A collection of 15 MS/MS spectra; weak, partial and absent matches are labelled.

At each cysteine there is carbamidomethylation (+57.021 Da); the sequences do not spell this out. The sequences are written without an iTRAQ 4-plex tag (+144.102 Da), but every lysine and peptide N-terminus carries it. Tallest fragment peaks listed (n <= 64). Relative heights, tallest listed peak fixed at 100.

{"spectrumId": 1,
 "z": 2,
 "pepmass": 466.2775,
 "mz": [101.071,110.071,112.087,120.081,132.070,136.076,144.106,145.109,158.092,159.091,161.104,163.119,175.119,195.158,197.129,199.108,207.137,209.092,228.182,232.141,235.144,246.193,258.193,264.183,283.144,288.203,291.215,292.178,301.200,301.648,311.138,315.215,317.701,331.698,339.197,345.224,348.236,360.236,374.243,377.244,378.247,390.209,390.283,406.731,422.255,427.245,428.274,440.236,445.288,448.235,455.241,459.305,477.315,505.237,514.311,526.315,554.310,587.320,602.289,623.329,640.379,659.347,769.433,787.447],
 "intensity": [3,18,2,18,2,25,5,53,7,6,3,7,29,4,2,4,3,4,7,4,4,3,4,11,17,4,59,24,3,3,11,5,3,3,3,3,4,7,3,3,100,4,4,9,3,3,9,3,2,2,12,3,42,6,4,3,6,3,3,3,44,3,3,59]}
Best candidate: no reliable match

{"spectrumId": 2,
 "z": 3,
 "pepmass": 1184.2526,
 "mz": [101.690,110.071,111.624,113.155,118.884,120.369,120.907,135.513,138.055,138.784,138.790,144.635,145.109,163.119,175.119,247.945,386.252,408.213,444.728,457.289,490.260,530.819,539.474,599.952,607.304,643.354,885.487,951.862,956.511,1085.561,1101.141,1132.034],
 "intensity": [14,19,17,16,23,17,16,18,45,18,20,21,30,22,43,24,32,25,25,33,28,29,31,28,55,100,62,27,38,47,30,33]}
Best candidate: no confident match

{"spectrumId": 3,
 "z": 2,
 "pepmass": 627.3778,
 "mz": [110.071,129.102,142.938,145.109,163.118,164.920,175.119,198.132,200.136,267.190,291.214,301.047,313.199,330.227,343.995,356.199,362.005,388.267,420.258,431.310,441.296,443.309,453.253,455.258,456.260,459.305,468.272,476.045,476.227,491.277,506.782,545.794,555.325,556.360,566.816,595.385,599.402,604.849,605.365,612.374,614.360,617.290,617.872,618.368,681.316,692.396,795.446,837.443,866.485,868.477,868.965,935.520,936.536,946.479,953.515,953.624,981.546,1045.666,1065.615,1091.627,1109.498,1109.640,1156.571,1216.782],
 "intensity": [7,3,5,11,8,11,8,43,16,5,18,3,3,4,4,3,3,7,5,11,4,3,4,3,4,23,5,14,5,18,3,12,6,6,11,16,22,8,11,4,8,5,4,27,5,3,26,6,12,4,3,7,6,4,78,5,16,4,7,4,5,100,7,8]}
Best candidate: not identified

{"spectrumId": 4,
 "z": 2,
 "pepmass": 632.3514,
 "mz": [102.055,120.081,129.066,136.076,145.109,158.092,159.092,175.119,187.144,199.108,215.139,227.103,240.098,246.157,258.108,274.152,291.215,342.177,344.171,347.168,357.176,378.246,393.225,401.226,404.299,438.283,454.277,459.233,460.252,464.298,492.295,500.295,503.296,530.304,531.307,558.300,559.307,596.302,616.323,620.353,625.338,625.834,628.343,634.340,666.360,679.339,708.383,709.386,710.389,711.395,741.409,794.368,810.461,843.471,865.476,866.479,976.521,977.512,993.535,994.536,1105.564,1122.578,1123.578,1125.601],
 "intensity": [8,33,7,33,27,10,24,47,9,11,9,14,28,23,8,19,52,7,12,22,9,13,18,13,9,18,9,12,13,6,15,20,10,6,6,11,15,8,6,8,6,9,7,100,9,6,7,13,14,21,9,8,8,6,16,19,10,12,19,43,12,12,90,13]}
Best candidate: unidentified

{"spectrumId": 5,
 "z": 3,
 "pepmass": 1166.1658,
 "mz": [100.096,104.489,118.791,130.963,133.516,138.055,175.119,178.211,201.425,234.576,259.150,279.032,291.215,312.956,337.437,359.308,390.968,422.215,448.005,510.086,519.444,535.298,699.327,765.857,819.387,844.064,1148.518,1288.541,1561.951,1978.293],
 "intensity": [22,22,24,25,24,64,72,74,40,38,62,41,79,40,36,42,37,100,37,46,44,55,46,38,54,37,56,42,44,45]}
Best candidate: no reliable match

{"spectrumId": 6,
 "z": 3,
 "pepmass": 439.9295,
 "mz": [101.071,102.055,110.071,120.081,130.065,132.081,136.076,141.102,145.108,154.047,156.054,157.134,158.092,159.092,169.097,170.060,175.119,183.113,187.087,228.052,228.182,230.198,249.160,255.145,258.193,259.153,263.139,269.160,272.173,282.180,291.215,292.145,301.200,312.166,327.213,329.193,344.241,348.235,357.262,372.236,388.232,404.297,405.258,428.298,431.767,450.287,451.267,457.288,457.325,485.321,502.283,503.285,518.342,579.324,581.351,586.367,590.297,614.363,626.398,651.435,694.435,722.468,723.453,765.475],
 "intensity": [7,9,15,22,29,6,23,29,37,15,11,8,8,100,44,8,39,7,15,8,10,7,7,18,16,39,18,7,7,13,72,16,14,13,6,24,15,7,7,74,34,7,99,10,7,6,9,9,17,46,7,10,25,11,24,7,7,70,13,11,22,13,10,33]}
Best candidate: NLIEWLNK, probability 95%
Modified residues: only the fixed ones | Molecular formula: C56[13C]6H100N14[15N]2O15 | Intensity explained: 48% | Protein's organism: Mus musculus | Stretches of unproven order: none
Annotated peaks:
| m/z | ion |
|---|---|
| 102.055 | imm. E |
| 145.108 | intact tag |
| 159.092 | imm. W |
| 259.153 | b1 |
| 291.215 | y1 |
| 344.241 | a2 |
| 372.236 | b2 |
| 388.232 | y2-NH3 |
| 405.258 | y2 |
| 457.325 | a3 |
| 485.321 | b3 |
| 518.342 | y3 |
| 586.367 | a4 |
| 614.363 | b4 |

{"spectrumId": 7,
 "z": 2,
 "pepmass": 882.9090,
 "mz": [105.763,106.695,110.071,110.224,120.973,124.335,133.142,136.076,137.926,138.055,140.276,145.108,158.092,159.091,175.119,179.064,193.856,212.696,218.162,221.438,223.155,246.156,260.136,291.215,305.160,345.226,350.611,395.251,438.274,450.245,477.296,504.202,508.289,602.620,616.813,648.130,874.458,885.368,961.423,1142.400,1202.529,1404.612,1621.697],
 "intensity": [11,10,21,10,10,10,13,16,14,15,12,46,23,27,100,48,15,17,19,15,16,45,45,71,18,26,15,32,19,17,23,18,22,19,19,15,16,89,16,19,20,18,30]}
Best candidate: unassigned

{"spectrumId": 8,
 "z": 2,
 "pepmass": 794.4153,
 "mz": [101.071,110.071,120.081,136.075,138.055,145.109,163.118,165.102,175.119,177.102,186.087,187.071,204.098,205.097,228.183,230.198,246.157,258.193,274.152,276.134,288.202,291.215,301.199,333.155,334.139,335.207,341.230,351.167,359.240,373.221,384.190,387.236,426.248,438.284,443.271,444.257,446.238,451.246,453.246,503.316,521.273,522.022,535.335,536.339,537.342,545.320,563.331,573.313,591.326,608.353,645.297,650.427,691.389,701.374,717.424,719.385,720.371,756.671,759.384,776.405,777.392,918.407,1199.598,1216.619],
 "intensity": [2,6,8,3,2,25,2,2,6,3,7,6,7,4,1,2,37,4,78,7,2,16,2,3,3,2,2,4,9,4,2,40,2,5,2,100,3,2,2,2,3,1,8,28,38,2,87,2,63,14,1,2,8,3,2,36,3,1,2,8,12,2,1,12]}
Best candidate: no peptide assigned

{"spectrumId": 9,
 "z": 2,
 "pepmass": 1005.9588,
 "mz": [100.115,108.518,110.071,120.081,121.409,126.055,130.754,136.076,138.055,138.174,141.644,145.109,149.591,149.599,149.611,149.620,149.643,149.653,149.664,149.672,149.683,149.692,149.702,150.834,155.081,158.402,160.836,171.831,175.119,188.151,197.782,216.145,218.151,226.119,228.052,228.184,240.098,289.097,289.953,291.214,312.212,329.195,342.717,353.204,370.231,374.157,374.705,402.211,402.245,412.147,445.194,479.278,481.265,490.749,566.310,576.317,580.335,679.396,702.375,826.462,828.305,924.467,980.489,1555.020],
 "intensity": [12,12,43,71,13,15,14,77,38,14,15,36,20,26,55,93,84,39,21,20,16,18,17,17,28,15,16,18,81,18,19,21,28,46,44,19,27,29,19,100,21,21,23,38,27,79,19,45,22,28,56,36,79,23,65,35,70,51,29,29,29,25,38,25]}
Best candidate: no peptide assigned

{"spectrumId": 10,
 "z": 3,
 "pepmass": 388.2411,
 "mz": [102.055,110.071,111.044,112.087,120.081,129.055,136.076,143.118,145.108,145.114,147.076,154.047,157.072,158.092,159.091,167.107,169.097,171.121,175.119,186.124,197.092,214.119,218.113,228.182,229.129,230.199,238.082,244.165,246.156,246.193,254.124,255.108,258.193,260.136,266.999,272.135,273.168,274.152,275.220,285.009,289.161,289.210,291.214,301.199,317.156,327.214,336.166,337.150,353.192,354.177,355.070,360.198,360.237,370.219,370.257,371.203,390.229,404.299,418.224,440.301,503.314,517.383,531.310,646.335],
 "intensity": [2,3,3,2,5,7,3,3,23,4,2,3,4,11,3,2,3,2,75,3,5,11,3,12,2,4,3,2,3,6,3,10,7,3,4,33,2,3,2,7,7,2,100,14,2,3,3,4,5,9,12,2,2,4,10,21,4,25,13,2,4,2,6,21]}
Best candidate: ICLDILK, probability 75% or LCLDLLK, probability 10% or another sequence or form, probability 15%
Annotated peaks (best match):
| m/z | ion |
|---|---|
| 145.108 | intact tag |
| 230.199 | a1 |
| 258.193 | b1 |
| 291.214 | y1 |
| 390.229 | a2 |
| 404.299 | y2 |
| 418.224 | b2 |
| 503.314 | a3 |
| 517.383 | y3 |
| 531.310 | b3 |
| 646.335 | b4 |

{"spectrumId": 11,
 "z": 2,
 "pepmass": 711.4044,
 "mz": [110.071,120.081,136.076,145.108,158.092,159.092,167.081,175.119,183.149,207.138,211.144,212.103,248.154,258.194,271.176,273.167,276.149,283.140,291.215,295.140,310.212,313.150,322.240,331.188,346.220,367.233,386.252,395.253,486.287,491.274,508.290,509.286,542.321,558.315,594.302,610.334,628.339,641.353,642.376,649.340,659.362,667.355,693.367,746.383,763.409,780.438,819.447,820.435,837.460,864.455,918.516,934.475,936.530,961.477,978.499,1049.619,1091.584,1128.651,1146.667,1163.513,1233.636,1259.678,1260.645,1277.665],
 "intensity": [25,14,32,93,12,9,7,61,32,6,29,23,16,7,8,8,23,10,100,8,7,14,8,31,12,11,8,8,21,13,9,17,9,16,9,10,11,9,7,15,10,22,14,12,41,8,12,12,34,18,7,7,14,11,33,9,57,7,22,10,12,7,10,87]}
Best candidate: no peptide assigned

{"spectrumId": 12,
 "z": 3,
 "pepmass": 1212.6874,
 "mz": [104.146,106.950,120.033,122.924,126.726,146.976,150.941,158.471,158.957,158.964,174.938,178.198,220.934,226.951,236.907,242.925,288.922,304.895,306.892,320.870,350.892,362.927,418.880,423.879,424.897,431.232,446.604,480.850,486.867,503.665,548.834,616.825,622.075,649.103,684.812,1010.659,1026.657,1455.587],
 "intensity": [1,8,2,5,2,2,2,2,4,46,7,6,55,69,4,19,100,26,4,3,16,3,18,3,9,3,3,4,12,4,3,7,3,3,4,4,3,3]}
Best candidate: not identified

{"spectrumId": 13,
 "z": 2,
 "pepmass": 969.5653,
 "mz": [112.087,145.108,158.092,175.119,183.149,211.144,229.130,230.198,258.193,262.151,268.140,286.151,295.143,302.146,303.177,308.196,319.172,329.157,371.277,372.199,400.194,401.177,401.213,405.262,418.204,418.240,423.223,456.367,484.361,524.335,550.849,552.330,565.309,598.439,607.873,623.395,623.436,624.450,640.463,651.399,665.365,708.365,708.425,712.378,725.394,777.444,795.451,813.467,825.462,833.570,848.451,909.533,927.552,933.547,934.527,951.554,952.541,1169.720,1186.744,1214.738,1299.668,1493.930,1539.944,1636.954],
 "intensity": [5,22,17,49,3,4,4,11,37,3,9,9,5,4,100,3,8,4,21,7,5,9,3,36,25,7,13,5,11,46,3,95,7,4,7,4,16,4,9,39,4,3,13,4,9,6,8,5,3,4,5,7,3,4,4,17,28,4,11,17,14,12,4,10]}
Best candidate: ILIRPLYSNPPLNGAR, probability 70% or another sequence or form, probability 30%
Annotated peaks:
| m/z | ion |
|---|---|
| 112.087 | imm. R-NH3 |
| 145.108 | intact tag |
| 158.092 | y1-NH3 |
| 175.119 | y1 |
| 229.130 | y2-NH3 |
| 230.198 | a1 |
| 258.193 | b1 |
| 286.151 | y3-NH3 |
| 303.177 | y3 |
| 308.196 | internal PPL |
| 371.277 | b2 |
| 400.194 | y4-NH3 |
| 456.367 | a3 |
| 484.361 | b3 |
| 550.849 | b8++ |
| 607.873 | b9++ |
| 623.436 | b4-NH3 |
| 640.463 | b4 |
| 833.570 | b6-NH3 |
| 1186.744 | a9 |
| 1214.738 | b9 |

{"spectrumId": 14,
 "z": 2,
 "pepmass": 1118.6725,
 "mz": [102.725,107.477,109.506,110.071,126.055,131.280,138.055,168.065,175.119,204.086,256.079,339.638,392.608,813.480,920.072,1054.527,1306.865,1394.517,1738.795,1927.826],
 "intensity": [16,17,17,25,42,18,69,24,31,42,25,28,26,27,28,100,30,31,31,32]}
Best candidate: no reliable match

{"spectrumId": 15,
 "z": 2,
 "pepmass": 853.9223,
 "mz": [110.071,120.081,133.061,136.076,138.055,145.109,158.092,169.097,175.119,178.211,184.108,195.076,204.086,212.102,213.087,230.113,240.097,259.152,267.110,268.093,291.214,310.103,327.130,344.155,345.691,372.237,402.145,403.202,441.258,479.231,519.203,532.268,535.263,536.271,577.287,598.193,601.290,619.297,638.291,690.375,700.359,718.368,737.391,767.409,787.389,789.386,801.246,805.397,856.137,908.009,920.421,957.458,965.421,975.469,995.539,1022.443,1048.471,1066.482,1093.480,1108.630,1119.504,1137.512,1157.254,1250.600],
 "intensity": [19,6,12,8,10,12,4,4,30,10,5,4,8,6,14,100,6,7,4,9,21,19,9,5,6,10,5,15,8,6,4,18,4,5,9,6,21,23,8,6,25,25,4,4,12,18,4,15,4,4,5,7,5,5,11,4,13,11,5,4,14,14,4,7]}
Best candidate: no confident match

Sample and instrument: Source organism: Mus musculus. Recorded for this sample: material: sperm; itraq mix: Cmtm4 knockout and wild type. Digest: trypsin. Which instrument? Q Exactive.